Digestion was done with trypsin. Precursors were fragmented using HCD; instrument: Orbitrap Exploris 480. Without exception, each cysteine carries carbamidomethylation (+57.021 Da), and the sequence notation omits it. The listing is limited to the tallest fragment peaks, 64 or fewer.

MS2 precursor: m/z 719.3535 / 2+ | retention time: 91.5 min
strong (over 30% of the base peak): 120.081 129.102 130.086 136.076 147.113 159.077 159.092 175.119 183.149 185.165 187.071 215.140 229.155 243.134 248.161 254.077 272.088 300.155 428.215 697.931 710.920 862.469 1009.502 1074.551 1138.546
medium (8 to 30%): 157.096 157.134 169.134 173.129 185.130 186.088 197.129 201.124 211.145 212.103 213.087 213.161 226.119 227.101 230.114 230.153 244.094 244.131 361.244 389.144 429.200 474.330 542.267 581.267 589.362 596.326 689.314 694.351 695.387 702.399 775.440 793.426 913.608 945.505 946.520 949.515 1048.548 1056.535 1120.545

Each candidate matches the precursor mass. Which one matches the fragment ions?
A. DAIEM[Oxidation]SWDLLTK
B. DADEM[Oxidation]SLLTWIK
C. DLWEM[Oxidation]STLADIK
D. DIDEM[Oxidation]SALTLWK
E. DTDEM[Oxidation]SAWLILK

A fits best. Matched b and y fragment ions: 12 for A, 2 for B, 1 for C, 1 for D and 1 for E.

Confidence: 99%
Fragment matches:
y1 147.113
y2 248.161
y3 361.244
y4 474.330
y5 589.362
y6 775.440
y7 862.469
y8 1009.502
y9 1138.546
b2 187.071
b3 300.155
b4 429.200
y1-H2O 129.102
y1-NH3 130.086
y2-H2O 230.153
y8-CH4SO 945.505
y9-CH4SO 1074.551
y9-H2O 1120.545
a2 159.077
internal SWD 389.144
imm. W 159.092